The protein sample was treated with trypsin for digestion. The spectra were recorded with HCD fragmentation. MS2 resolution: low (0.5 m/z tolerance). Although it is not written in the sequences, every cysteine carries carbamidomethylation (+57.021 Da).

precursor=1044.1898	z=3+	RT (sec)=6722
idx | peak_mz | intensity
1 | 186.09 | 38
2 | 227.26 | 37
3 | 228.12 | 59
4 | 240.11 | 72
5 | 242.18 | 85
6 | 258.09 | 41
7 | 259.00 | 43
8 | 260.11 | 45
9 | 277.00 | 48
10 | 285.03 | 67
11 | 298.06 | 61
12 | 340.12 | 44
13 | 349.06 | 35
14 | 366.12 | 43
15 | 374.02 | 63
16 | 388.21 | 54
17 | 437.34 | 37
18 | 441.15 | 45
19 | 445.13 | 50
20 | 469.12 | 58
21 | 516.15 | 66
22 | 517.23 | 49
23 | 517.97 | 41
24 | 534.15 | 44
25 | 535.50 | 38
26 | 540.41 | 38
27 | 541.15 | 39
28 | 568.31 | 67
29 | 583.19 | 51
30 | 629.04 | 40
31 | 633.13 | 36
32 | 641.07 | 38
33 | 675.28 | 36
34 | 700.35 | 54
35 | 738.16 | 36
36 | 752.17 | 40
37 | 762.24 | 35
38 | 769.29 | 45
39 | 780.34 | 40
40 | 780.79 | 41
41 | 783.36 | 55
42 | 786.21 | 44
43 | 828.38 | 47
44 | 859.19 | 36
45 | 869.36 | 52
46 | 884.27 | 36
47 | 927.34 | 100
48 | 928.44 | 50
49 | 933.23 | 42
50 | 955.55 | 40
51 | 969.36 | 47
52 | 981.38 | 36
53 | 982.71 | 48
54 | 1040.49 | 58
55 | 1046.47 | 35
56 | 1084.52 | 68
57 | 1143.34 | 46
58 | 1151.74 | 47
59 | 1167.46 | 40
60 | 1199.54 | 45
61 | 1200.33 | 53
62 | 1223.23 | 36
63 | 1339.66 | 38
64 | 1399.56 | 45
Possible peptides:
1. KLDLNSDGQLDFQEFLNLIGGLAIACHE (90%)
Calculated monoisotopic mass: 3129.5441 Da | Matched intensity: 22% | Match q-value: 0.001 | Observed mass: 3129.548 Da | Order not fixed by the main ion series: K1-L2, D3-L10, F12-L18, G20-L22, A23-I24, H27-E28
Annotation:
b2: 242.18
y2: 285.03
y3: 445.13
y4: 516.15
y6: 700.35
y9: 927.34
y9 isotope: 928.44
y10: 1040.49
b18^2: 1046.47
b10: 1084.52
b11: 1199.54